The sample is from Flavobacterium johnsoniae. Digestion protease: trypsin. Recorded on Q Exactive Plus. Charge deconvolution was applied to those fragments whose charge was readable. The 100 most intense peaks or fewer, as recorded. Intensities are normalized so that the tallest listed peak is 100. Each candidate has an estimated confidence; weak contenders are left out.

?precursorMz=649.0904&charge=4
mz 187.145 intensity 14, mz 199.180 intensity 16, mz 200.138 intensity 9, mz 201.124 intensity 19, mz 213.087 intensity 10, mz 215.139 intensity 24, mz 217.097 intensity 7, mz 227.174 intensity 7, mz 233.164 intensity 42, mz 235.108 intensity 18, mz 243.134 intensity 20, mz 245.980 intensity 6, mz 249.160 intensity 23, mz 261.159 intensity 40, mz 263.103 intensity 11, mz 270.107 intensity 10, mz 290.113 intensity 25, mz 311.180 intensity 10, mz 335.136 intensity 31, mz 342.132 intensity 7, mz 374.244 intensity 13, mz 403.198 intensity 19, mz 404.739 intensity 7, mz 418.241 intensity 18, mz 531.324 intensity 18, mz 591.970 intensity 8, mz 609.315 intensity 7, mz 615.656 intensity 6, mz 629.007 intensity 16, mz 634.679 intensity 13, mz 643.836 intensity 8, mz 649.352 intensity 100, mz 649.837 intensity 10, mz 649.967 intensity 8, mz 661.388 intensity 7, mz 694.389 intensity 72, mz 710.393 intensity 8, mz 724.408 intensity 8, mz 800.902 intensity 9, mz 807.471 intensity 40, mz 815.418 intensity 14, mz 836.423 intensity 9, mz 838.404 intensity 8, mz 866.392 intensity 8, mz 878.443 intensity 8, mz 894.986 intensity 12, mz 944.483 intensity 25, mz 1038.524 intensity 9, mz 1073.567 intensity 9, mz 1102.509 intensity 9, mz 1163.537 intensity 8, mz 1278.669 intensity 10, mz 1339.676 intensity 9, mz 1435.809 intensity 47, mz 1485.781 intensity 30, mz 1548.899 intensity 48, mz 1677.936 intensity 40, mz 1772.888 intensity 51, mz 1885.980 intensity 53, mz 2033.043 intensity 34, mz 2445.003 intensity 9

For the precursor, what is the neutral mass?
It is 2592.332 Da, since (m/z − 1.00728) × 4 gives that value.

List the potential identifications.
GNYLLFLTADHAGAENVIYLKDR (prob. 0.99)

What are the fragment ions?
{"418.241": "y3", "531.324": "y4", "694.389": "y5", "807.471": "y6", "1485.781": "y13", "800.902": "y14^2+", "836.423": "y15^2+", "1772.888": "y16", "1885.980": "y17", "2033.043": "y18", "1073.567": "y19^2+", "335.136": "b3", "878.443": "y16-NH3^2+", "374.244": "internal-LLF"}

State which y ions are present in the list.
y3, y4, y5, y6, y13, y14, y15, y16, y17, y18 and y19.